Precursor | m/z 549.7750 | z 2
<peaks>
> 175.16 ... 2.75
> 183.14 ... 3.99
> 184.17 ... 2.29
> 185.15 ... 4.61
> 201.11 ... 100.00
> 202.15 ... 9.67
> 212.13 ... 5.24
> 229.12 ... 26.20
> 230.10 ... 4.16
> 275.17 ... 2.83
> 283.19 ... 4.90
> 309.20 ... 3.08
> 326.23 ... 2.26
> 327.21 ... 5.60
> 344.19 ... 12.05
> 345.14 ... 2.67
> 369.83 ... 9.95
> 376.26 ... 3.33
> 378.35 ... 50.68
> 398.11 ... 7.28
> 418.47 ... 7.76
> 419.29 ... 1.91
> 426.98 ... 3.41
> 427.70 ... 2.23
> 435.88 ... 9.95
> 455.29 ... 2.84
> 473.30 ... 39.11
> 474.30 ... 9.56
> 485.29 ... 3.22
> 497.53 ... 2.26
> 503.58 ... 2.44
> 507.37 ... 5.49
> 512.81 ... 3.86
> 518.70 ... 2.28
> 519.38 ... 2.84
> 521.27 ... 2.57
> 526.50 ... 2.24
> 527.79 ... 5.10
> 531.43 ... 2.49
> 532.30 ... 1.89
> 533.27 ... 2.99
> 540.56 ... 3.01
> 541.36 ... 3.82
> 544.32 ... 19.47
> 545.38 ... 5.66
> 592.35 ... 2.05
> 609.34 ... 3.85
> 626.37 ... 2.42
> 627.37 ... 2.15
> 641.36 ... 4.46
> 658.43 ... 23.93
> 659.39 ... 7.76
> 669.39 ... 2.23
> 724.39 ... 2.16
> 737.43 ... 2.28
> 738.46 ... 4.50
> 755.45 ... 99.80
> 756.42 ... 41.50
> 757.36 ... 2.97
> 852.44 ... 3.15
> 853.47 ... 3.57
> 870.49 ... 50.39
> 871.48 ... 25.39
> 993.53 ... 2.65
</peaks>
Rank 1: DIDPNAPTGAK (99%)
Modified residues: none
Precursor mass error: +0.1 ppm
Matched intensity: 79%
Bond coverage: 7 of 10
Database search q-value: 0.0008
Neutral mass: 1097.535 Da
Order not shown by the fragments: D1-I2, G9-K11
Matched peaks: a2 = 201.11; b2 = 229.12; y3 = 275.17; b3-H2O = 326.23; b3 = 344.19; y4 = 376.26; y8^2 = 378.35; y9^2 = 435.88; y5-H2O = 455.29; y5 = 473.30; y5+i = 474.30; y6 = 544.32; y6+i = 545.38; b6-NH3 = 609.34; b6 = 626.37; y7-NH3 = 641.36; y7 = 658.43; y7+i = 659.39; y8-H2O = 737.43; y8-NH3 = 738.46; y8 = 755.45; y8+i = 756.42; y9-H2O = 852.44; y9 = 870.49; y9+i = 871.48

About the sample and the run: Experimental condition: organism: enrichment culture (Acetobacterium wieringae and Comamonas sp.); material: cells; medium: H2/bicarbonate minimal medium; treatment: no isoprene; time: 10 days. enzyme=trypsin. Acquired on Orbitrap Fusion Lumos with HCD. Fragments were measured at unit resolution, so match them within 0.5 m/z.